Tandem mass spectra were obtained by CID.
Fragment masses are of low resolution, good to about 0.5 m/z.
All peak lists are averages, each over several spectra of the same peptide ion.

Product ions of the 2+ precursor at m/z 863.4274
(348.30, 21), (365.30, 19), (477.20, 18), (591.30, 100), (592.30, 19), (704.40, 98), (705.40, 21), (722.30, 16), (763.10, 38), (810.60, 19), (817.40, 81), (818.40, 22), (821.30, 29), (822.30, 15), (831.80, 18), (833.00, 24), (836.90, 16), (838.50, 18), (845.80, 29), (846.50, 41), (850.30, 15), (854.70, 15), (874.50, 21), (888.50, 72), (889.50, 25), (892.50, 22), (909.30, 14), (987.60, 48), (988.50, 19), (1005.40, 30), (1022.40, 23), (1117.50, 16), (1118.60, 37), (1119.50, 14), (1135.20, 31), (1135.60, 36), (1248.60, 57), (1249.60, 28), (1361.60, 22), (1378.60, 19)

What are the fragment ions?
348.30,y3+
477.20,y4+
591.30,y5+
704.40,y6+
817.40,y7+
888.50,y8+
987.60,y9+
1248.60,y11+
763.10,y13++
365.30,b3+
592.30,b5+
838.50,b7+
909.30,b8+
1022.40,b9+
1135.60,b10+
1378.60,b12+
722.30,b6-NH3+
821.30,b7-NH3+
1005.40,b9-NH3+
1118.60,b10-NH3+
1117.50,b10-H2O+ or y10-NH3+
1361.60,b12-NH3+ or y12+
854.70,precursor-H2O++
705.40,y6+ 13C
818.40,y7+ 13C
822.30,b7-NH3+ 13C
889.50,y8+ 13C
988.50,y9+ 13C
1119.50,b10-NH3+ 13C

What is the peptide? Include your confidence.
1. SNYLNM[Oxidation]VALLNESNK 99%

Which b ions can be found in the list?
b3, b5, b7, b8, b9, b10 and b12.

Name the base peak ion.
m/z 591.30 = y5+; the last 5 residues (NESNK), charge 1+.

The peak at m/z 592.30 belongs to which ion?
The identity of the m/z 592.30 peak is b5+: the first 5 residues (SNYLN), charge 1+.

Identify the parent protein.
Nucleoporin alm1 (alm1, Q9UTK5), residues 1226 to 1240.